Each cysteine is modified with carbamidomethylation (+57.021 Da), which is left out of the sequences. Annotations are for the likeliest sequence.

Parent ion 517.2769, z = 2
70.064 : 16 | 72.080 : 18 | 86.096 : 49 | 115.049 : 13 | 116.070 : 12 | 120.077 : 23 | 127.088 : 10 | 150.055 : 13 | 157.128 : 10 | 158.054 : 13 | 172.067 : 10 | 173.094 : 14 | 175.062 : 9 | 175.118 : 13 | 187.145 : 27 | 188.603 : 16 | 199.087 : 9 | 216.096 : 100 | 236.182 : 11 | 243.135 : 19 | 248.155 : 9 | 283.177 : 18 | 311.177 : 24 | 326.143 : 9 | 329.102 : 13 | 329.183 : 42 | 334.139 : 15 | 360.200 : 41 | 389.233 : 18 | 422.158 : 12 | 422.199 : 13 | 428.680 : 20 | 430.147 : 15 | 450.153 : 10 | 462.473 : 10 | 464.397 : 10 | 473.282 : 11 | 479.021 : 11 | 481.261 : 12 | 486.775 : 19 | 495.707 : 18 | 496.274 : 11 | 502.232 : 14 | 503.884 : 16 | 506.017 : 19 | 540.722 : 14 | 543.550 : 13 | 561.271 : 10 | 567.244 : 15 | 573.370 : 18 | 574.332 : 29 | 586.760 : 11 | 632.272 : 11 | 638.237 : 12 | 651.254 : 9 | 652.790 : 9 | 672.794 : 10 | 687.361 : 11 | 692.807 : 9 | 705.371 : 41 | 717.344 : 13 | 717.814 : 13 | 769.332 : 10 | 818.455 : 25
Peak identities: immonium L/I = 86.096, b1 = 115.049, y1 = 175.118, b2 = 216.096, b3-H2O = 311.177, b3 = 329.183, y3 = 360.200, y4 = 473.282, b5 = 561.271, y5 = 574.332, y6-H2O = 687.361, y6 = 705.371, y7 = 818.455
ID: [+43.0058]-ATLMTLGQR
P(correct): 0.90
Not ruled out: nothing close
Molecular formula: C42H76N14O14S; Calculated mass: 1032.5386 Da; Precursor mass error: +0.6 ppm; Organism: Haloferax mediterranei

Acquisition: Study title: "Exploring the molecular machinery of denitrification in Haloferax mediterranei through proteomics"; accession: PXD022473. Species sampled: Haloferax mediterranei ATCC 33500. Recorded for this sample: strain: R-4 (ATCC 33500); material: membrane fraction (detergent micelles); genotype: wild type; treatment: anaerobic with 50 mM nitrate (denitrifying); time: 6 days anaerobic incubation; medium: 20% salt water with 0.5% yeast extract; extract: Triton X-100 solubilised membrane proteins; method: reversed-phase peptide LC, positive ESI QTOF, Auto MS/MS. Protein digestion was performed with trypsin. The spectra were recorded with CID fragmentation.